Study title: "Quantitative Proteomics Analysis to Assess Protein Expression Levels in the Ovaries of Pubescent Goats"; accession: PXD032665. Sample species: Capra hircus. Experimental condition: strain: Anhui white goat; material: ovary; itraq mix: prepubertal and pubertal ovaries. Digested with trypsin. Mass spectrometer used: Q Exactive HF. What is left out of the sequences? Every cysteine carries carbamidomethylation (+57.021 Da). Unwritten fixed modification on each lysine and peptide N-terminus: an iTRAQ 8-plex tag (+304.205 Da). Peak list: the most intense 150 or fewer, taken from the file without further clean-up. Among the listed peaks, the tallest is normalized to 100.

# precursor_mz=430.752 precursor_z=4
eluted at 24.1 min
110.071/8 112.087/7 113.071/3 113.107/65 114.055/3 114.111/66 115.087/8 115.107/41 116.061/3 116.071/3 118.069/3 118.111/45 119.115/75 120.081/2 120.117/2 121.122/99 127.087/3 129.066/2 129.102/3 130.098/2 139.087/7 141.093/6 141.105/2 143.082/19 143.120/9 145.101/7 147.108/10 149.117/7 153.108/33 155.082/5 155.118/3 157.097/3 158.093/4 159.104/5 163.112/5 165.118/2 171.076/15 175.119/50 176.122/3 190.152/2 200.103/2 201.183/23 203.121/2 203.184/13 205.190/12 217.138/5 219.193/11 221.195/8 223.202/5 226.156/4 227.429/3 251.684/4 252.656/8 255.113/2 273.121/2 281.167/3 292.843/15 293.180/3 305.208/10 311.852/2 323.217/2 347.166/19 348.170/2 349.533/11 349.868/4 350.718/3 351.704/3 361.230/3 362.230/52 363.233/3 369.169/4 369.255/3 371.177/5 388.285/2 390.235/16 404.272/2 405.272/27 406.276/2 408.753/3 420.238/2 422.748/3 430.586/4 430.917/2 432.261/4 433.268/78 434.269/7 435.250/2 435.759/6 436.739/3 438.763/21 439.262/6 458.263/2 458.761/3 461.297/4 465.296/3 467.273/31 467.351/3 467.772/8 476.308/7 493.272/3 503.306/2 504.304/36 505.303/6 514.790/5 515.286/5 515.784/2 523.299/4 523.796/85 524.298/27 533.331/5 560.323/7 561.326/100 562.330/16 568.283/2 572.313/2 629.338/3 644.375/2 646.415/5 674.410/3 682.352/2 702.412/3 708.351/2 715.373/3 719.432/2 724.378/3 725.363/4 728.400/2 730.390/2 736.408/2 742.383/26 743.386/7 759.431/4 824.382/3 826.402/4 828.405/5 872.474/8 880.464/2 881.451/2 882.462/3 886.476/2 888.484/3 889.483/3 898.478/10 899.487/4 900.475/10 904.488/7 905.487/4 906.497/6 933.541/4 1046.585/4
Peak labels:
112.087: imm R-NH3
113.107: tag reporter
114.111: tag reporter
115.087: int(AA-CO)
115.107: tag reporter
118.111: tag reporter
119.115: tag reporter
120.117: tag reporter
121.122: tag reporter
127.087: int(GP-CO)
129.066: int(AG)
143.082: int(AA)
155.082: int(GP)
158.093: y1-NH3+
171.076: int(P[Oxidation]G)
175.119: y1+
176.122: y1+ isotope
200.103: int(AAG)
273.121: y2-NH3+
292.843: y5+++
293.180: y5+++ isotope
311.852: y6+++
347.166: y3+
348.170: y3+ isotope
349.533: y7+++
349.868: y7+++ isotope
362.230: b1+
363.233: b1+ isotope
390.235: y4++
405.272: a2+
406.276: a2+ isotope
433.268: b2+
434.269: b2+ isotope
438.763: y5++
439.262: y5++ isotope
458.263: y6-H2O++
458.761: y6-NH3++
467.273: y6++
467.772: y6++ isotope
476.308: a3+
504.304: b3+
505.303: b3+ isotope
514.790: y7-H2O++
515.286: y7-NH3++
515.784: y7-NH3++ isotope
523.796: y7++
524.298: y7++ isotope
533.331: a4+
561.326: b4+
562.330: b4+ isotope
644.375: y10++
646.415: a5+
674.410: b5+
872.474: int(P[Oxidation]GPKGD)
933.541: y6+
1046.585: y7+
Peptide call: GAAGLP[Oxidation]GPKGDR
Estimated confidence: 90%
Elemental formula: C60[13C]14H126N22[15N]2O22
Calculated mass: 1718.9889 Da
Cleavages seen: 10 of 11
Precursor neutral mass: 1718.979 Da
Order not fixed by the main ion series: G10-D11